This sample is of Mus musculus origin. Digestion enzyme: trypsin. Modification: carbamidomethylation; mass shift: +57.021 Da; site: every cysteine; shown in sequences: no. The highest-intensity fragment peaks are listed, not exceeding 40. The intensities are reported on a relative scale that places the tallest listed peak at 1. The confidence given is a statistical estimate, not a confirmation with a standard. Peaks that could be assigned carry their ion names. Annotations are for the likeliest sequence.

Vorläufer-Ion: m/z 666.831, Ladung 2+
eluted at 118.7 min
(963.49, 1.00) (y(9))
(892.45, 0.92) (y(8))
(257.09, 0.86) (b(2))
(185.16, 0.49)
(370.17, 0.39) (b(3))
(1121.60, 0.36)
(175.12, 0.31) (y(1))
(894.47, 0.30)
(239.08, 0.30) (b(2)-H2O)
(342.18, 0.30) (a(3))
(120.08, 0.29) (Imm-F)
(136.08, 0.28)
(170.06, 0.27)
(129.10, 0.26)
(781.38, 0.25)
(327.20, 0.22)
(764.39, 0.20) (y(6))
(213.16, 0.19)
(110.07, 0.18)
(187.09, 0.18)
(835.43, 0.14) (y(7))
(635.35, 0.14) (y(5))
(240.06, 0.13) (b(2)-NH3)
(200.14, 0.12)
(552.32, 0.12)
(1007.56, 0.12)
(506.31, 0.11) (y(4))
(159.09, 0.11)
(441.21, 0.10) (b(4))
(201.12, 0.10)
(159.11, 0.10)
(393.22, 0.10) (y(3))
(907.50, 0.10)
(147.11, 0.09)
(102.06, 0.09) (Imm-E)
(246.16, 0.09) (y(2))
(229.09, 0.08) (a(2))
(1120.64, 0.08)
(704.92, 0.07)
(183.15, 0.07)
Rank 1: [Formyl]-NNLAGAEELFAR
Probability: 0.85
Close rivals: none
Formula: C57H89N17O20 | Calculated mass: 1331.6470 Da | Matched intensity: 58% | Cleavages seen: 10 of 11 | Precursor neutral mass: 1331.647 Da | Order not fixed by the main ion series: N1-N2